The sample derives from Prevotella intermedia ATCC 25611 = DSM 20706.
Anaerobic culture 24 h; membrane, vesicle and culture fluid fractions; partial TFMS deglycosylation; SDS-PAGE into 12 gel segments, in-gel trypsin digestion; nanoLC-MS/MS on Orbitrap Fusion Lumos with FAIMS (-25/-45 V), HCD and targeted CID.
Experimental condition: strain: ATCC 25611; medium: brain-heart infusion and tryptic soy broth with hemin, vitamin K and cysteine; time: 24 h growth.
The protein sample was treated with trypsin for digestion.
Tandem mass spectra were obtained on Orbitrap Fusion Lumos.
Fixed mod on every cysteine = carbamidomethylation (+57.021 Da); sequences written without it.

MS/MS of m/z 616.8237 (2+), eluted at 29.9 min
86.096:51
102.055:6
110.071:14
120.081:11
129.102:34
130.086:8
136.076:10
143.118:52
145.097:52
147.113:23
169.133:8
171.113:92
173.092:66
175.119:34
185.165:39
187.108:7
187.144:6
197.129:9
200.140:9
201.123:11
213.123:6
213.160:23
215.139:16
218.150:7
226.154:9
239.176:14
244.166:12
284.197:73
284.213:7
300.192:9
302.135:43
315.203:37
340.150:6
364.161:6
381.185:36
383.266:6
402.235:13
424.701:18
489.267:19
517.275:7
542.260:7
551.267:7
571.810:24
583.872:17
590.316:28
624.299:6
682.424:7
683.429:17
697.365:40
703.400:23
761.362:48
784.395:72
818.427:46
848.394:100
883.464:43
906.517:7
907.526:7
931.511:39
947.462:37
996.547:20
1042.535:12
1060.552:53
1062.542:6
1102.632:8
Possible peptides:
1. TAEIDLTSSPAK, firm, 99%
Chemical formula: C52H89N13O21
Calculated mass: 1231.6296 Da
Error: +2.6 ppm
Order taken from the database: T1-A2
Explained peaks: immonium L/I at 86.096, immonium E at 102.055, y1-H2O at 129.102, y1-NH3 at 130.086, a2 at 145.097, y1 at 147.113, b2 at 173.092, y2-H2O at 200.140, y2-NH3 at 201.123, y2 at 218.150, b3 at 302.135, y3 at 315.203, y4 at 402.235, y5 at 489.267, y6 at 590.316, y7 at 703.400, y8 at 818.427, y9 at 931.511, y10-H2O at 1042.535, y10 at 1060.552